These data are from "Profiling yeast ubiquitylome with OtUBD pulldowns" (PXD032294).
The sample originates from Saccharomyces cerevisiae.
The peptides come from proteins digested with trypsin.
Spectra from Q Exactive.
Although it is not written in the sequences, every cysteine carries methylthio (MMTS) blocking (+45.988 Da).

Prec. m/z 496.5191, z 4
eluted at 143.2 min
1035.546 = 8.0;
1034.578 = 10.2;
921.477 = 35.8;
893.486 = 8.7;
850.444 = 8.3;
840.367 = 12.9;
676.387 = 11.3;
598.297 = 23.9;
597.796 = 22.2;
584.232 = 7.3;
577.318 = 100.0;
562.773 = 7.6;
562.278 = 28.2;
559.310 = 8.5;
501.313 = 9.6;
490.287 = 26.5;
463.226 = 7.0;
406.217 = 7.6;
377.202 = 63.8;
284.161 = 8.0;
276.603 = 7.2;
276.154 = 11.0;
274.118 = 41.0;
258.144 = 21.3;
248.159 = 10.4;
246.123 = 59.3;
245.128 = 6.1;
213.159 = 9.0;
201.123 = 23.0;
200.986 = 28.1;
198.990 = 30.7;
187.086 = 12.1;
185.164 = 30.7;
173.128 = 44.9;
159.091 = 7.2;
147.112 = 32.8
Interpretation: SWDGKEHIVAALVSLTEK
Match probability: 99%
Modified residues: none; Precursor mass error: +0.0 ppm; Share of listed intensity explained: 73%; Bond coverage: 10 of 17; Protein: Proteasome component ECM29 (ECM29, P38737); Position in protein: 1603-1620; Precursor neutral mass: 1982.047 Da
Fragment assignments: 147.112 is y1, 276.154 is y2, 377.202 is y3, 490.287 is y4, 577.318 is y5, 676.387 is y6, 274.118 is b2, 840.367 is b7, 562.278 is b10++, 597.796 is b11++, 258.144 is y2-H2O, 559.310 is y5-H2O, 246.123 is a2, 173.128 is internal-SL-CO, 185.164 is internal-IV-CO, 201.123 is internal-SL, 213.159 is internal-IV, 159.091 is imm W, 598.297 is b11++ iso1